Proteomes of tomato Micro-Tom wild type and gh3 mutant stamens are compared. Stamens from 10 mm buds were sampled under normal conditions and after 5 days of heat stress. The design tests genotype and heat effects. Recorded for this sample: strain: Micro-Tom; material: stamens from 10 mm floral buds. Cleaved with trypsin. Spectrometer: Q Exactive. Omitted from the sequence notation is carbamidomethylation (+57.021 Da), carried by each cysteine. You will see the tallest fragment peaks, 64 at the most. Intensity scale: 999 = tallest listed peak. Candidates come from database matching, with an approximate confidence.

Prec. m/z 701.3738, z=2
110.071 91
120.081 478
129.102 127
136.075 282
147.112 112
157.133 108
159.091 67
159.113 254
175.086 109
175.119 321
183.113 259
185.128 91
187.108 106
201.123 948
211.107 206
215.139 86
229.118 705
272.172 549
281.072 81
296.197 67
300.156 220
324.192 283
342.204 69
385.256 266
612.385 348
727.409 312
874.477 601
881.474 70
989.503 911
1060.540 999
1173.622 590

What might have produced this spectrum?
EVLADFDNLLPR
Confidence in the match: 0.99

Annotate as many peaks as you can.
175.119 is y1, 272.172 is y2, 385.256 is y3, 612.385 is y5, 727.409 is y6, 874.477 is y7, 989.503 is y8, 1060.540 is y9, 1173.622 is y10, 229.118 is b2, 342.204 is b3, 211.107 is b2-H2O, 324.192 is b3-H2O, 201.123 is a2, 157.133 is internal LA-CO, 185.128 is internal LA, 300.156 is internal LAD, 120.081 is immonium F